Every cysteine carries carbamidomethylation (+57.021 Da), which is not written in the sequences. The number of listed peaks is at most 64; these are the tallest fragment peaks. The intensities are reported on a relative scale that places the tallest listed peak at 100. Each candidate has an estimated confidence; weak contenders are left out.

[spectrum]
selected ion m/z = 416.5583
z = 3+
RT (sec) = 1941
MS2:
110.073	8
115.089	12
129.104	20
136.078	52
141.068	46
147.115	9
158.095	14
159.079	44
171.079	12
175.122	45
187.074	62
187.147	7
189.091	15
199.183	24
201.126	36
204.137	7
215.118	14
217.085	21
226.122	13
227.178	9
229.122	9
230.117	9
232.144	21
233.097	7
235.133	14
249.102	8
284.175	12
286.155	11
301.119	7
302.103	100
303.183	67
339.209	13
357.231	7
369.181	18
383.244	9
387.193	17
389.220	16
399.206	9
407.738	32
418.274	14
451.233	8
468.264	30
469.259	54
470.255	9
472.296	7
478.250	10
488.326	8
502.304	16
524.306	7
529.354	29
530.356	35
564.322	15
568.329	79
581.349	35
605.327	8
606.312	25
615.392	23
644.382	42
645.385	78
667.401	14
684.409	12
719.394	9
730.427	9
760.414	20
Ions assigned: 136.08 = imm. Y, 147.12 = y1, 201.13 = a2, 229.12 = b2
Likeliest peptide: EVPYVNAWAAK - 0.60

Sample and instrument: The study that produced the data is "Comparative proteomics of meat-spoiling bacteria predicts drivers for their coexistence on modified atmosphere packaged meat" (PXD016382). Sample details: material: bacterial cells; medium: meat simulation medium; time: exponential growth phase. The proteins were cleaved with trypsin. Acquisition details: instrument Q Exactive HF-X, fragmentation HCD.